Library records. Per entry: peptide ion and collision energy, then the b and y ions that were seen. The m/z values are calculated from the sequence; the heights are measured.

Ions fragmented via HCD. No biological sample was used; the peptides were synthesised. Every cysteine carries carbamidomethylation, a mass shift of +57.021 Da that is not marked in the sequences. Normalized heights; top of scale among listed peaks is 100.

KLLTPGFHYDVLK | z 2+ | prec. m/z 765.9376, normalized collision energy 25
147.113	12.0 y1
242.186	10.0 b2
260.197	14.0 y2
355.270	23.0 b3
359.265	12.0 y3
456.318	39.0 b4
474.292	5.0 y4
538.282	21.0 y9^2
586.809	8.0 b10^2
588.806	7.0 y10^2
636.343	26.0 b11^2
637.356	5.0 y5
645.348	8.0 y11^2
692.885	19.0 b12^2
701.890	19.0 y12^2
774.414	5.0 y6
978.504	7.0 y8
1057.583	5.0 b9
1075.557	100.0 y9
1172.610	6.0 b10
1176.605	35.0 y10
1271.678	6.0 b11
1289.689	14.0 y11
1384.762	14.0 b12
1402.773	11.0 y12

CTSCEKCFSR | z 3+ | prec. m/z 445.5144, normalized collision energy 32
175.119	24.0 y1
205.113	2.0 y3^2
262.086	15.0 b2
262.151	28.0 y2
285.129	6.0 y4^2
349.118	5.0 b3
349.176	12.0 y5^2
409.219	46.0 y3
413.697	8.0 y6^2
493.713	56.0 y7^2
537.229	100.0 y8^2
569.250	100.0 y4
587.753	41.0 y9^2
697.345	39.0 y5
766.286	4.0 b6
826.388	35.0 y6
986.418	12.0 y7

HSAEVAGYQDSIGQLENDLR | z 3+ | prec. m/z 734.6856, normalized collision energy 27
175.119	6.0 y1
225.098	3.0 b2
288.203	16.0 y2
298.145	3.0 b6^2
326.656	3.0 b7^2
380.203	2.0 y6^2
403.230	5.0 y3
408.188	11.0 b8^2
425.178	6.0 b4
444.233	1.0 y7^2
472.217	5.0 b9^2
517.273	14.0 y4
524.246	17.0 b5
529.285	4.0 y9^2
529.731	6.0 b10^2
573.247	16.0 b11^2
595.283	25.0 b6
629.789	1.0 b12^2
646.315	37.0 y5
652.305	33.0 b7
658.299	3.0 b13^2
694.344	2.0 y12^2
722.329	2.0 b14^2
759.400	33.0 y6
778.871	6.0 b15^2
815.368	32.0 b8
887.458	16.0 y7
889.439	2.0 y16^2
943.427	10.0 b9
944.480	100.0 y8
1057.564	10.0 y9
1058.454	7.0 b10
1144.596	8.0 y10
1145.486	18.0 b11
1258.570	6.0 b12
1259.623	11.0 y11
1315.591	4.0 b13
1443.650	2.0 b14